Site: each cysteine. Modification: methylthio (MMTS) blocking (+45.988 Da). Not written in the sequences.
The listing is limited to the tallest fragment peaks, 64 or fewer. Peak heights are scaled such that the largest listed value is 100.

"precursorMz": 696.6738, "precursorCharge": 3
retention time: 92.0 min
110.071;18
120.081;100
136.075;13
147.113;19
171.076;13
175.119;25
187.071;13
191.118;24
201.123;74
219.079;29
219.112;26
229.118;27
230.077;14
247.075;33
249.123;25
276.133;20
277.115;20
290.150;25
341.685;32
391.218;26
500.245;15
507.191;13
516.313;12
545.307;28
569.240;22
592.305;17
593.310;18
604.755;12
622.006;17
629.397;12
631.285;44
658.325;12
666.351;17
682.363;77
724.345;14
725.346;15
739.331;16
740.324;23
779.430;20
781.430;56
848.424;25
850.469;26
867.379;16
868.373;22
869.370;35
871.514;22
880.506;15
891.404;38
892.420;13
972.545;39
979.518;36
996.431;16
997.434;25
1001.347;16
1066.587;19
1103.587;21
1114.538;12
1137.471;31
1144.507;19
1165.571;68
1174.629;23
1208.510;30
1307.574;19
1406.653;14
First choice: DRLDMPYMDAVVHEIQR [0.99]
Elemental formula: C89H142N26O28S2
Calculated mass: 2086.9928 Da
Mass error: +3.2 ppm
Cleavages seen: 10 of 16
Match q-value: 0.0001
Source protein: Cytochrome P450 2E1 (Cyp2e1, P05182)
Location: 343-359
Taxon: Rattus norvegicus
Observed mass: 2087.000 Da
Order taken from the database: R2-D4, P6-Y7, M8-D9, E14-Q16
Ions assigned:
m/z 110.071: Imm-H
m/z 136.075: Imm-Y
m/z 175.119: y1
m/z 341.685: y5^2
m/z 391.218: y6^2
m/z 500.245: b4
m/z 507.191: int DMPY
m/z 545.307: y4
m/z 569.240: b9^2
m/z 604.755: b10^2
m/z 631.285: b5
m/z 658.325: y16^3
m/z 682.363: y5
m/z 781.430: y6
m/z 880.506: y7
m/z 891.404: b7
m/z 1137.471: b9
m/z 1208.510: b10
m/z 1307.574: b11
m/z 1406.653: b12
Apparently also in the isolation window: AFAMTNQILVER (2+, m/z 696.88): b2 219.112, b3 290.150, y4 516.313, y5 629.397, y8 972.545, y9 1103.587, y10 1174.629

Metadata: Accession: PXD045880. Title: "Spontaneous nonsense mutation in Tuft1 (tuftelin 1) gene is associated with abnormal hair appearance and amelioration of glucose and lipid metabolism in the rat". The analysed material came from Rattus norvegicus. Proteolytic enzyme: trypsin. Run on Orbitrap Exploris 480, fragmented with HCD.